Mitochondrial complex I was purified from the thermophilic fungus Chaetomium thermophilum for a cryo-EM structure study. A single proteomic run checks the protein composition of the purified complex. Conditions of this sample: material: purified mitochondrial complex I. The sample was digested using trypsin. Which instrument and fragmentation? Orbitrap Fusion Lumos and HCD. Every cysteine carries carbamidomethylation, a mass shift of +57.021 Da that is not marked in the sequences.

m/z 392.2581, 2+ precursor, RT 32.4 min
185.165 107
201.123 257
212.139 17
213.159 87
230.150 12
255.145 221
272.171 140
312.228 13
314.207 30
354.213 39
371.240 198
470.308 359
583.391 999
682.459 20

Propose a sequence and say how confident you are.
TVLVVPR, secure, 99%

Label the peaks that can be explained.
583.391 is y5, 470.308 is y4, 201.123 is b2, 255.145 is y2-NH3, 371.240 is y3, 272.171 is y2, 185.165 is internal VL-CO, 213.159 is internal VL, 354.213 is y3-NH3, 314.207 is b3, 682.459 is y6, 312.228 is internal VLV

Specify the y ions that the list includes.
y2, y3, y4, y5 and y6.